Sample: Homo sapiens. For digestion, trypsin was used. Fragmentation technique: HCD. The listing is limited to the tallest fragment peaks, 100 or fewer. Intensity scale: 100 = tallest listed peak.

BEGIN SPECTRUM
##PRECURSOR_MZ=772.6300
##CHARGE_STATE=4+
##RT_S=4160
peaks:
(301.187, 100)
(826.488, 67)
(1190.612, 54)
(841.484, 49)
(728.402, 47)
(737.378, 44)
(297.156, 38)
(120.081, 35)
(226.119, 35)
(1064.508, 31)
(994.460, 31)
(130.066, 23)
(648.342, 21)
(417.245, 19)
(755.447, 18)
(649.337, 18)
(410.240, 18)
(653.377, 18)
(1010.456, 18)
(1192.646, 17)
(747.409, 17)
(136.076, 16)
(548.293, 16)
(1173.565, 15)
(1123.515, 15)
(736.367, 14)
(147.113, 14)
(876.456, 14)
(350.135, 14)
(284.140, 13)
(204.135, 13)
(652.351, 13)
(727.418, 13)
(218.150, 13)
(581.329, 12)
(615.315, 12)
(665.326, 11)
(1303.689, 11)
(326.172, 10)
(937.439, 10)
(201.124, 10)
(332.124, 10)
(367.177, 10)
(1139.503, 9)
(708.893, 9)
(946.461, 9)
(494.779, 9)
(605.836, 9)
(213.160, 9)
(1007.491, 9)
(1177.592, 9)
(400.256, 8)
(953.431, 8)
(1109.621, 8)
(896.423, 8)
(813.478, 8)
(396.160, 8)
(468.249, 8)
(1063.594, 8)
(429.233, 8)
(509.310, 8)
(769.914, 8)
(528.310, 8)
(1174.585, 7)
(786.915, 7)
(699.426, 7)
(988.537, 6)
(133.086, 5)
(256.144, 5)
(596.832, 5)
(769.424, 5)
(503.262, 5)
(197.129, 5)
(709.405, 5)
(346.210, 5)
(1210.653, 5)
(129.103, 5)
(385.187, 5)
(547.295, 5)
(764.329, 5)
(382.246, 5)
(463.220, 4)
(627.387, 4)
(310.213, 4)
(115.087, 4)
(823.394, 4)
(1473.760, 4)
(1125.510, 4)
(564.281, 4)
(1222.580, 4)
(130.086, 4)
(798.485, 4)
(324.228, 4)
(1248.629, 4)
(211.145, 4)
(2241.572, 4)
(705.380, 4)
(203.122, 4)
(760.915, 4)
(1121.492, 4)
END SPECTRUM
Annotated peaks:
147.113 → y1+ +K
218.150 → y2+ +A
346.210 → y3+ +Q
417.245 → y4+ +A
548.293 → y5+ +M
649.337 → y6+ +T
736.367 → y7+ +S
823.394 → y8+ +S
937.439 → y10+ +GG
994.460 → y11+ +G
1123.515 → y12+ +E
1222.580 → y13+ +V
197.129 → b2+ +VP
310.213 → b3+ +L
627.387 → b6+ +IGF
755.447 → b8+ +AG
826.488 → b9+ +A
1109.621 → b11+ +PW
1210.653 → b12+ +T
129.103 → y1-H2O+
130.086 → y1-NH3+
201.124 → y2-NH3+
1192.646 → b12-H2O+
798.485 → a9+
226.119 → GAP internal
297.156 → AGAP internal
324.228 → PLI internal
367.177 → PWT-H2O internal
385.187 → PWT internal
396.160 → MTY internal
120.081 → Imm-F
136.076 → Imm-Y
Best match: VPLIGFAGAPWTLMTYM[Oxidation]VEGGGSSTMAQAK
P(correct): 60%
Close rivals: VPLIGFAGAPWTLM[Oxidation]TYMVEGGGSSTMAQAK (35%)
The fragments leave the site open.
Organism: Homo sapiens | Measured neutral mass: 3086.491 Da